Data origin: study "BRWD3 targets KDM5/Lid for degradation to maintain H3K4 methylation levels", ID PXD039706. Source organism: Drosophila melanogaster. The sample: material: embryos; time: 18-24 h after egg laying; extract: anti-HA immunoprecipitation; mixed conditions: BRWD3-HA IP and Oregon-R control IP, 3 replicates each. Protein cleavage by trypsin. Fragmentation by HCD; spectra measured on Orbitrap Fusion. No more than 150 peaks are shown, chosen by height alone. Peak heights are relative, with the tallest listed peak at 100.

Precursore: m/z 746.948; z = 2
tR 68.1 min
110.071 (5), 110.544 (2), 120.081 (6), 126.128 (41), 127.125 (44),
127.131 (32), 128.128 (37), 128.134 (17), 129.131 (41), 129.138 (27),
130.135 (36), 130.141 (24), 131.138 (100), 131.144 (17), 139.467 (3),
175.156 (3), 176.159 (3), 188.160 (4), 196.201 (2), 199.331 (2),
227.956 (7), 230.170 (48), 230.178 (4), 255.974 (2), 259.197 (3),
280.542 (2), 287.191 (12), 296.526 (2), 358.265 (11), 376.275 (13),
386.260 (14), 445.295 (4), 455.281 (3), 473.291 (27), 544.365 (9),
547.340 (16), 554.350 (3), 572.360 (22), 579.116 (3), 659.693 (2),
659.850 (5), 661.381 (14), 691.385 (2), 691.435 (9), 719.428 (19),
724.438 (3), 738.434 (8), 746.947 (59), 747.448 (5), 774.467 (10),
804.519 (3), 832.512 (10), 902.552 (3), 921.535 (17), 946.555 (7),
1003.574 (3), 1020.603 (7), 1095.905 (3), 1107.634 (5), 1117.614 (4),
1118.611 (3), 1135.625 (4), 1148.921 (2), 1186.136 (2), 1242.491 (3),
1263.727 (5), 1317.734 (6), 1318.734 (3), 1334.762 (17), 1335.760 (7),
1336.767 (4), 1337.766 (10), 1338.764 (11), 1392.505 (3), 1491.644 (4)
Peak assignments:
- y1, 376.275
- y3, 547.340
- y4, 661.381
- y5, 774.467
- y6, 921.535
- y7, 1020.603
- y8, 1107.634
- b1, 287.191
- b2, 386.260
- b3, 473.291
- b4, 572.360
- b5, 719.428
- b6, 832.512
- b7, 946.555
- b8, 1003.574
- b9, 1117.614
- b3-H2O, 455.281
- b4-H2O, 554.350
- a1, 259.197
- a2, 358.265
- a3, 445.295
- a4, 544.365
- a5, 691.435
- a6, 804.519
- precursor-NH3²⁺, 738.434
- precursor²⁺, 746.947
- imm F, 120.081
- tag ion, 230.170
- reporter ion, 126.128
- reporter ion, 127.125
- reporter ion, 127.131
- reporter ion, 128.128
- reporter ion, 128.134
- reporter ion, 129.131
- reporter ion, 129.138
- reporter ion, 130.135
- reporter ion, 130.141
- reporter ion, 131.138
- reporter ion, 131.144
- precursor²⁺ isotope, 747.448
- b9 isotope, 1118.611
Best hit: (tmt)-GVSVFLNGNK(tmt) - 99%
Elemental formula: C62[13C]8H115N15[15N]2O18; Theoretical neutral mass: 1491.8815 Da; Matched intensity: 84%; Bonds covered: 9 of 9; Source protein: DNA topoisomerase 2 (Top2, P15348); Location: 233-242; Organism: Drosophila melanogaster; Precursor neutral mass: 1491.881 Da